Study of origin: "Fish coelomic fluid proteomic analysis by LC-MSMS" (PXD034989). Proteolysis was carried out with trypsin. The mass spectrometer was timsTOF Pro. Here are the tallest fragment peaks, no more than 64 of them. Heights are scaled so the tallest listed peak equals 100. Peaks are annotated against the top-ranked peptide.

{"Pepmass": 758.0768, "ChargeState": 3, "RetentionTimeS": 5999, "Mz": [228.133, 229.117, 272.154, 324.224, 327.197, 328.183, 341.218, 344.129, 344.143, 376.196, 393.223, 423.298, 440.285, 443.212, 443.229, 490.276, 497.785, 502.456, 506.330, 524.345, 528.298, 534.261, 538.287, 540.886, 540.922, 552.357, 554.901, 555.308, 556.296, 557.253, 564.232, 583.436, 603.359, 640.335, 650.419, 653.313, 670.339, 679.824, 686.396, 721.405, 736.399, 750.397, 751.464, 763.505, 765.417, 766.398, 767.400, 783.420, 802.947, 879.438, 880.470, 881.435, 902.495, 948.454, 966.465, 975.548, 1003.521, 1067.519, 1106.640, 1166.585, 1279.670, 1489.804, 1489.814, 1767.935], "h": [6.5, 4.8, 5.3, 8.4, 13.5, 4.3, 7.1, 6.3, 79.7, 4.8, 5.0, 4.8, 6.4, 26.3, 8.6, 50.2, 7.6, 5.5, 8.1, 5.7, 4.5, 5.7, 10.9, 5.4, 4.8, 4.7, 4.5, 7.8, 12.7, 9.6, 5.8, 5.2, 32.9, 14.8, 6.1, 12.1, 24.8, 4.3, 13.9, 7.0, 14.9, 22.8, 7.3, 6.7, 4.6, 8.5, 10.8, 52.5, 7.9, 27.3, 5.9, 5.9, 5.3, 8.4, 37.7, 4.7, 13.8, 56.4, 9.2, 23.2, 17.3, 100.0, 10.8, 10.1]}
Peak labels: [(393.223, "y3 +AFR"), (490.276, "y4 +P"), (603.359, "y5 +L"), (750.397, "y6 +M(ox)"), (879.438, "y7 +E"), (966.465, "y8 +S"), (1067.519, "y9 +T"), (534.261, "y9(2+)"), (1166.585, "y10 +V"), (1279.670, "y11 +L"), (640.335, "y11(2+)"), (1489.804, "y13 +PL"), (229.117, "b2 +DL"), (344.143, "b3 +D"), (443.212, "b4 +V"), (556.296, "b5 +I"), (670.339, "b6 +N"), (783.420, "b7 +I"), (880.470, "b8 +P"), (1106.640, "b10 +LL"), (376.196, "y3-17"), (686.396, "y6-64"), (948.454, "y8-18"), (1003.521, "y9-64"), (736.399, "y13-18(2+)"), (538.287, "b5-18"), (653.313, "b6-17"), (765.417, "b7-18"), (766.398, "b7-17"), (975.548, "b9-18"), (528.298, "a5"), (228.133, "int. IN"), (328.183, "int. LDV"), (341.218, "int. INI"), (423.298, "int. PLLV"), (440.285, "int. VINI"), (524.345, "int. PLLVT")]
Putative IDs:
#1 DLDVINIPLLVTSEM(ox)LPAFR (99%)
Mods: oxidation on M15
Chemical formula: C103H170N24O31S
Explained intensity: 79%
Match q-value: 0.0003
Precursor neutral mass: 2271.209 Da